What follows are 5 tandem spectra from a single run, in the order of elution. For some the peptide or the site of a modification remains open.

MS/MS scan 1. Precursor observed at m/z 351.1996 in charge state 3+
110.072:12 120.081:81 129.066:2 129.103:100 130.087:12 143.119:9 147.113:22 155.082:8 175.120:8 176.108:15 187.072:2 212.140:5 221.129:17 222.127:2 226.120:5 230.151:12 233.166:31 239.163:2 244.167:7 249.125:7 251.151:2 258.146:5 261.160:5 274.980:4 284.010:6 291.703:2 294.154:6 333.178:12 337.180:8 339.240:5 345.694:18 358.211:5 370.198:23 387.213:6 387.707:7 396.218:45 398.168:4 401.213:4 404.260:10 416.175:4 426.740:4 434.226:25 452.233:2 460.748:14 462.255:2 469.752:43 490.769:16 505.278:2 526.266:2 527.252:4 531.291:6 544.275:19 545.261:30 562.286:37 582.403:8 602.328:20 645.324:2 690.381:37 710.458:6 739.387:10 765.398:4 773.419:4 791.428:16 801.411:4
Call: LFTKQTGEK
Assignment confidence: confident
Could also be: none close
Precursor error: +5.7 ppm | Share of listed intensity explained: 73% | Precursor neutral mass: 1050.577 Da
Fragment assignments:
110.072 12 n/a
120.081 81 immonium F
129.066 2 n/a
129.103 100 y1-H2O
130.087 12 y1-NH3
143.119 9 n/a
147.113 22 y1
155.082 8 n/a
175.120 8 n/a
176.108 15 n/a
187.072 2 int GE
212.140 5 int TK-H2O
221.129 17 int FT-CO
222.127 2 n/a
226.120 5 n/a
230.151 12 int TK
233.166 31 a2
239.163 2 n/a
244.167 7 n/a
249.125 7 int FT
251.151 2 n/a
258.146 5 y2-H2O
261.160 5 b2
274.980 4 n/a
284.010 6 n/a
291.703 2 n/a
294.154 6 n/a
333.178 12 y3
337.180 8 y6-NH3^2
339.240 5 n/a
345.694 18 y6^2
358.211 5 int TKQ
370.198 23 n/a
387.213 6 y7-H2O^2
387.707 7 y7-NH3^2
396.218 45 y7^2
398.168 4 n/a
401.213 4 n/a
404.260 10 n/a
416.175 4 n/a
426.740 4 n/a
434.226 25 y4
452.233 2 n/a
460.748 14 y8-H2O^2
462.255 2 n/a
469.752 43 y8^2
490.769 16 n/a
505.278 2 int FTKQ
526.266 2 n/a
527.252 4 n/a
531.291 6 n/a
544.275 19 y5-H2O
545.261 30 y5-NH3
562.286 37 y5
582.403 8 n/a
602.328 20 n/a
645.324 2 n/a
690.381 37 y6
710.458 6 n/a
739.387 10 n/a
765.398 4 n/a
773.419 4 y7-H2O
791.428 16 y7
801.411 4 n/a

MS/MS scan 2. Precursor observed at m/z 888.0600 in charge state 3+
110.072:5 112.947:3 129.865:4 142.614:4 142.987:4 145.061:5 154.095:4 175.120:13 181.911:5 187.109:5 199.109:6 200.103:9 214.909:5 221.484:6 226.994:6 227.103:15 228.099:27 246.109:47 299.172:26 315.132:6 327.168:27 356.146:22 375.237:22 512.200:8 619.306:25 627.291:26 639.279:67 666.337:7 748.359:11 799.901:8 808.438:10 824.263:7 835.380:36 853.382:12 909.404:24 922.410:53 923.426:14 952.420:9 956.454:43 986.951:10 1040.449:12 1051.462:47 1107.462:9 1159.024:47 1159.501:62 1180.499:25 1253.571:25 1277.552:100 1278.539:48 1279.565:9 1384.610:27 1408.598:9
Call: SGTVSQEALHQDMPEESSEEDSLR at M+1
Assignment confidence: fairly confident
Could also be: none close
Share of listed intensity explained: 60% | Precursor neutral mass: 2661.158 Da (M+1 peak)
Fragment assignments:
110.072 5 immonium H
112.947 3 n/a
129.865 4 n/a
142.614 4 n/a
142.987 4 n/a
145.061 5 b2
154.095 4 n/a
175.120 13 y1
181.911 5 n/a
187.109 5 int VS
199.109 6 int PE-CO
200.103 9 n/a
214.909 5 n/a
221.484 6 n/a
226.994 6 n/a
227.103 15 int PE
228.099 27 b3-H2O
246.109 47 b3
299.172 26 n/a
315.132 6 n/a
327.168 27 b4-H2O
356.146 22 int PEE
375.237 22 y3
512.200 8 n/a
619.306 25 y5
627.291 26 b12^2
639.279 67 y11^2
666.337 7 n/a
748.359 11 y6
799.901 8 n/a
808.438 10 n/a
824.263 7 n/a
835.380 36 y7
853.382 12 n/a
909.404 24 n/a
922.410 53 y8
923.426 14 n/a
952.420 9 n/a
956.454 43 n/a
986.951 10 n/a
1040.449 12 n/a
1051.462 47 y9
1107.462 9 n/a
1159.024 47 n/a
1159.501 62 n/a
1180.499 25 y10
1253.571 25 b12
1277.552 100 y11
1278.539 48 n/a
1279.565 9 n/a
1384.610 27 b13
1408.598 9 y12

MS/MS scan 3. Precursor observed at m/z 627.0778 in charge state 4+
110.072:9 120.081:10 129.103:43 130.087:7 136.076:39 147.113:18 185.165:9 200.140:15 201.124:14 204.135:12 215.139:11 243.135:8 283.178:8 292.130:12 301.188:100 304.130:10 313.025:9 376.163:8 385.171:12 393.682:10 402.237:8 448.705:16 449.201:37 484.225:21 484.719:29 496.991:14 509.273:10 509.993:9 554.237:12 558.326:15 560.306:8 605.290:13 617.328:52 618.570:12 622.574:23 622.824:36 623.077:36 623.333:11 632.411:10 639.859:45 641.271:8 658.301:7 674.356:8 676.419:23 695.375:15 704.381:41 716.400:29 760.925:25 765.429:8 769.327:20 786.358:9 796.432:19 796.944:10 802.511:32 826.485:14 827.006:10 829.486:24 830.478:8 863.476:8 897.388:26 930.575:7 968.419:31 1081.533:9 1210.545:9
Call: QGTFHSQQALEYGTKLVGGTTPGK
Assignment confidence: confident
Could also be: none close
Precursor error: +6.4 ppm | Share of listed intensity explained: 75% | Precursor neutral mass: 2504.282 Da
Fragment assignments:
110.072 9 immonium H
120.081 10 immonium F
129.103 43 y1-H2O
130.087 7 y1-NH3
136.076 39 immonium Y
147.113 18 y1
185.165 9 n/a
200.140 15 n/a
201.124 14 n/a
204.135 12 y2
215.139 11 int LE-CO
243.135 8 int LE
283.178 8 y3-H2O
292.130 12 n/a
301.188 100 y3
304.130 10 n/a
313.025 9 n/a
376.163 8 n/a
385.171 12 b7-NH3^2
393.682 10 b7^2
402.237 8 y4
448.705 16 b8-H2O^2
449.201 37 b8-NH3^2
484.225 21 b9-H2O^2
484.719 29 b9-NH3^2
496.991 14 n/a
509.273 10 n/a
509.993 9 n/a
554.237 12 b5-NH3
558.326 15 y12^2
560.306 8 y6
605.290 13 b11-H2O^2
617.328 52 y7
618.570 12 n/a
622.574 23 prec-H2O^4
622.824 36 prec-NH3^4
623.077 36 prec-NH3^4 isotope
623.333 11 prec-NH3^4 2nd isotope
632.411 10 n/a
639.859 45 y13^2
641.271 8 b6-NH3
658.301 7 b6
674.356 8 n/a
676.419 23 n/a
695.375 15 y14-H2O^2
704.381 41 y14^2
716.400 29 y8
760.925 25 y15^2
765.429 8 n/a
769.327 20 b7-NH3
786.358 9 b7
796.432 19 n/a
796.944 10 n/a
802.511 32 n/a
826.485 14 n/a
827.006 10 n/a
829.486 24 y9
830.478 8 n/a
863.476 8 n/a
897.388 26 b8-NH3
930.575 7 n/a
968.419 31 b9-NH3
1081.533 9 n/a
1210.545 9 b11-NH3

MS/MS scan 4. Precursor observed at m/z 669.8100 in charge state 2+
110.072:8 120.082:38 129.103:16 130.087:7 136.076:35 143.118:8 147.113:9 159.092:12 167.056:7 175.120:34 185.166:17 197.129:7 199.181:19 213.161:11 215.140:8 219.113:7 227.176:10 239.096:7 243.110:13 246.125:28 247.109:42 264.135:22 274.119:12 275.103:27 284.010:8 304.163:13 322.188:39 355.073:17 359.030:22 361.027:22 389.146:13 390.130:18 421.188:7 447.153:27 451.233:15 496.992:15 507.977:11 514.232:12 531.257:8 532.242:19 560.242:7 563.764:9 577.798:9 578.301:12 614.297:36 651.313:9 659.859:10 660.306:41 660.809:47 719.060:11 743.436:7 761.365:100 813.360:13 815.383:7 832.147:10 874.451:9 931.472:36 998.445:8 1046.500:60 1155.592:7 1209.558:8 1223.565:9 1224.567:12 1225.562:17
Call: QYDGIFYEFR at M+1
Assignment confidence: leaning
Could also be: Q(+0.98)YDGIFYEFR - doubtful
Precursor neutral mass: 1337.605 Da (M+1 peak)
Fragment assignments for the leading candidate:
110.072 8 n/a
120.082 38 immonium F
129.103 16 n/a
130.087 7 n/a
136.076 35 immonium Y
143.118 8 n/a
147.113 9 n/a
159.092 12 n/a
167.056 7 n/a
175.120 34 y1
185.166 17 n/a
197.129 7 n/a
199.181 19 n/a
213.161 11 n/a
215.140 8 n/a
219.113 7 n/a
227.176 10 n/a
239.096 7 n/a
243.110 13 n/a
246.125 28 n/a
247.109 42 n/a
264.135 22 a2
274.119 12 b2-H2O
275.103 27 b2-NH3
284.010 8 n/a
304.163 13 n/a
322.188 39 y2
355.073 17 n/a
359.030 22 n/a
361.027 22 n/a
389.146 13 b3-H2O
390.130 18 b3-NH3
421.188 7 n/a
447.153 27 b4-NH3
451.233 15 y3
496.992 15 n/a
507.977 11 n/a
514.232 12 n/a
531.257 8 n/a
532.242 19 n/a
560.242 7 b5-NH3
563.764 9 n/a
577.798 9 n/a
578.301 12 n/a
614.297 36 y4
651.313 9 n/a
659.859 10 n/a
660.306 41 prec-H2O^2
660.809 47 prec-H2O^2 isotope
719.060 11 n/a
743.436 7 n/a
761.365 100 y5
813.360 13 n/a
815.383 7 n/a
832.147 10 n/a
874.451 9 y6
931.472 36 y7
998.445 8 n/a
1046.500 60 y8
1155.592 7 n/a
1209.558 8 y9
1223.565 9 n/a
1224.567 12 n/a
1225.562 17 n/a

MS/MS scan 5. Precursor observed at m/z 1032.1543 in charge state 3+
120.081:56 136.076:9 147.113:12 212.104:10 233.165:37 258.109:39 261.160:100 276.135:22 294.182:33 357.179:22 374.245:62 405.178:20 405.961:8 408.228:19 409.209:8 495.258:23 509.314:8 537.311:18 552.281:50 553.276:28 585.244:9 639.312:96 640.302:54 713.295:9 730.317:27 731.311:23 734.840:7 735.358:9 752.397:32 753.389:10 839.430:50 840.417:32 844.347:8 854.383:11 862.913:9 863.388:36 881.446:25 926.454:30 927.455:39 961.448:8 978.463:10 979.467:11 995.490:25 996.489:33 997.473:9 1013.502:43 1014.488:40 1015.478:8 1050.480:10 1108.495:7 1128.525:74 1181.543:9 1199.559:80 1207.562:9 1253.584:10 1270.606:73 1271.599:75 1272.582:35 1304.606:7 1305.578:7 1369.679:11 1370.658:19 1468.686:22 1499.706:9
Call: FLLYTNENPN(+0.98)NFQEVAADSSSISGSNFK
Assignment confidence: tentative
Could also be: FLLYTNENPNN(+0.98)FQEVAADSSSISGSNFK - doubtful; FLLYTNEN(+0.98)PNNFQEVAADSSSISGSNFK - doubtful
Precursor neutral mass: 3093.441 Da
Fragment assignments for the leading candidate:
120.081 56 immonium F
136.076 9 immonium Y
147.113 12 y1
212.104 10 int NP
233.165 37 a2
258.109 39 int QE
261.160 100 b2
276.135 22 int FQ
294.182 33 y2
357.179 22 int QEV
374.245 62 b3
405.178 20 int FQE
405.961 8 n/a
408.228 19 y3
409.209 8 n/a
495.258 23 y4
509.314 8 a4
537.311 18 b4
552.281 50 y5
553.276 28 n/a
585.244 9 n/a
639.312 96 y6
640.302 54 n/a
713.295 9 n/a
730.317 27 n/a
731.311 23 n/a
734.840 7 n/a
735.358 9 n/a
752.397 32 b6
753.389 10 n/a
839.430 50 y8
840.417 32 n/a
844.347 8 n/a
854.383 11 n/a
862.913 9 n/a
863.388 36 n/a
881.446 25 b7
926.454 30 y9
927.455 39 n/a
961.448 8 n/a
978.463 10 b8-NH3
979.467 11 b8-NH3 isotope
995.490 25 b8
996.489 33 n/a
997.473 9 n/a
1013.502 43 y10
1014.488 40 n/a
1015.478 8 n/a
1050.480 10 y20^2
1108.495 7 n/a
1128.525 74 y11
1181.543 9 y12-H2O
1199.559 80 y12
1207.562 9 b10
1253.584 10 y13-NH3
1270.606 73 y13
1271.599 75 y13 isotope
1272.582 35 n/a
1304.606 7 n/a
1305.578 7 n/a
1369.679 11 y14
1370.658 19 n/a
1468.686 22 b12
1499.706 9 n/a

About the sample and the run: The sample was obtained from Homo sapiens. Digestion enzyme: trypsin. The data were collected using HCD fragmentation.